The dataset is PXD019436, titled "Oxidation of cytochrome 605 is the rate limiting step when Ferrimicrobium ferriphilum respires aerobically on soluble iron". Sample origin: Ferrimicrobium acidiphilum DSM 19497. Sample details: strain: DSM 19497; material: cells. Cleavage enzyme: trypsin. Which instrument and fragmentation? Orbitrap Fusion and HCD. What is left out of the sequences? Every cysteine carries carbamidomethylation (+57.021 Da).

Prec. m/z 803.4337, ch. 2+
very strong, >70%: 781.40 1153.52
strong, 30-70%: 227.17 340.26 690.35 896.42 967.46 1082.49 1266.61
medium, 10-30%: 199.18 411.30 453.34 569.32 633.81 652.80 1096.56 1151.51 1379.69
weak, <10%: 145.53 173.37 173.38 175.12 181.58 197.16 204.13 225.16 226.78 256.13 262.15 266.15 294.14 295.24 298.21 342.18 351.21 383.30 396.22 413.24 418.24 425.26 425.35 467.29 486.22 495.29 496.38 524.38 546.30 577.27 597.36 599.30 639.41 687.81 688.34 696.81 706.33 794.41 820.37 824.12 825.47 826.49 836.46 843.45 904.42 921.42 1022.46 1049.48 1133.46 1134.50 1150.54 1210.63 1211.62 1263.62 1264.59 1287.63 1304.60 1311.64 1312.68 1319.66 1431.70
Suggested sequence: IIILADADPDGSHIR
Probability correct: 99%
Runners-up: none in contention
Chemical formula: C70H116N20O23 | Mass error: +0.4 ppm | Bond coverage: 10 of 14 | Protein match: DNA topoisomerase (ATP-hydrolyzing) (gyrBR, A0A0D8FW09) | Protein positions: 501-515 | Order not fixed by the main ion series: P9-D10, G11-S12, H13-I14
What each peak is: y1 (175.12), a2 (199.18), b2 (227.17), internal ILA (298.21), b3 (340.26), internal IILA (411.30), internal ILAD (413.24), y3 (425.26), a4 (425.35), b4 (453.34), b5 (524.38), y5 (569.32), y11²⁺ (577.27), y12²⁺ (633.81), b6 (639.41), y13²⁺ (690.35), y7 (781.40), b8 (825.47), y8 (896.42), y9 (967.46), y10 (1082.49), y11 (1153.52), y12 (1266.61), y13 (1379.69)